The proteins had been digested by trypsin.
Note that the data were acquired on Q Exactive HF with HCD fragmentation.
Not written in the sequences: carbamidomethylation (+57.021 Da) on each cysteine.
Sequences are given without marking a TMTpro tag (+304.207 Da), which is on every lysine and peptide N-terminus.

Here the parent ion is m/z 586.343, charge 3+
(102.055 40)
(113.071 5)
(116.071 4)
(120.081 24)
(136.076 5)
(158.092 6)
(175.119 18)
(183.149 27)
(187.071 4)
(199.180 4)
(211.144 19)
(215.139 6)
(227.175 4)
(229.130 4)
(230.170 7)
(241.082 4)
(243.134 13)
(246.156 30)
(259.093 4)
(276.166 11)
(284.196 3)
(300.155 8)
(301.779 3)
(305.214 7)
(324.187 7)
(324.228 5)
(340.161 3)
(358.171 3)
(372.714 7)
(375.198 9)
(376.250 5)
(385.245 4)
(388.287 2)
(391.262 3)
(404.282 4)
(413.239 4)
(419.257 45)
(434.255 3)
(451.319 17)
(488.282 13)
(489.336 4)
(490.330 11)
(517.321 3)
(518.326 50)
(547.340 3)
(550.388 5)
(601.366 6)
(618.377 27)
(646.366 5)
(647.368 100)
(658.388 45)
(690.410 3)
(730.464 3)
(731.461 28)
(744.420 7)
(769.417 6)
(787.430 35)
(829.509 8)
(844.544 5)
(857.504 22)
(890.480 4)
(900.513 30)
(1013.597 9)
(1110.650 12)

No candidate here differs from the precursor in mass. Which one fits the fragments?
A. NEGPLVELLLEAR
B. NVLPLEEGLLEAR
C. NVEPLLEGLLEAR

C; NVEPLLEGLLEAR.

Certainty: 0.99
Fragment assignments:
647.368,b3
518.326,b2
658.388,y6
419.257,b1
102.055,immonium E
787.430,y7
900.513,y8
246.156,y2
183.149,int. PL-CO
857.504,b5
211.144,int. PL
175.119,y1
243.134,int. LE
488.282,y4
1110.650,y10
490.330,a2
375.198,y3
1013.597,y9
829.509,a5
300.155,int. LEG
305.214,tag ion
744.420,b4
215.139,int. LE-CO
769.417,y7-H2O
601.366,y5
158.092,y1-NH3
324.228,int. PLL
413.239,int. LLEG
199.180,int. LL-CO
229.130,y2-NH3
227.175,int. LL
187.071,int. EG
391.262,a1
284.196,int. GLL
358.171,y3-NH3